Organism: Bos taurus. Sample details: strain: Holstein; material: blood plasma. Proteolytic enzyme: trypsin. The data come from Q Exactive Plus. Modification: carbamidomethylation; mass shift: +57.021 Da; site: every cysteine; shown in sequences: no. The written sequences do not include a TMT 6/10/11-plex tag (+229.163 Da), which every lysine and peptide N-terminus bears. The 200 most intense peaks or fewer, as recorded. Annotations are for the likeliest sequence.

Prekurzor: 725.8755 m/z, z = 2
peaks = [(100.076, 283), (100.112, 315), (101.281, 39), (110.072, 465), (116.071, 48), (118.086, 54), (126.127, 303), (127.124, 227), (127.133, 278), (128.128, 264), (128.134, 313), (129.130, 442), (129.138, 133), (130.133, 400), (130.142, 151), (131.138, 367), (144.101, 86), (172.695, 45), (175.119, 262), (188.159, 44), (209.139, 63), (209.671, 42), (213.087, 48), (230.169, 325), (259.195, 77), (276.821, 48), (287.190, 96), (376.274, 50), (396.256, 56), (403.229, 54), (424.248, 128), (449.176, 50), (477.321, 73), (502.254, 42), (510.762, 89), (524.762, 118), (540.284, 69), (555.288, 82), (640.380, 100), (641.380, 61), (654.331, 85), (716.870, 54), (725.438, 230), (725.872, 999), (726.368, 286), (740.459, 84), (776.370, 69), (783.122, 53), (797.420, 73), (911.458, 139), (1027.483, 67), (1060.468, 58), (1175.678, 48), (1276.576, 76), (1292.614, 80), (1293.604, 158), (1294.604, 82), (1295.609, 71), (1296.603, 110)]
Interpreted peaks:
  175.119 y1 +R
  403.229 y3 +VE
  540.284 y4 +H
  654.331 y5 +N
  1027.483 y8 +MLE
  287.190 b1 +G
  424.248 b2 +H
  555.288 b3 +M
  797.420 b5 +LE
  911.458 b6 +N
  524.762 b7²⁺ +H
  259.195 a1
  396.256 a2
  716.870 prec-H2O²⁺
  725.872 prec²⁺
  110.072 Imm-H
  230.169 cleaved tag
  126.127 tag reporter
  127.124 tag reporter
  127.133 tag reporter
  128.128 tag reporter
  128.134 tag reporter
  129.130 tag reporter
  129.138 tag reporter
  130.133 tag reporter
  130.142 tag reporter
  131.138 tag reporter
  726.368 prec²⁺ iso1
Peptide: GHMLENHVER (99%)
Modifications: only the fixed ones
Monoisotopic mass: 1449.7350 Da
Share of listed intensity explained: 70%
Neutral mass: 1449.736 Da
Residues the ladder does not order: L4-E5, V8-E9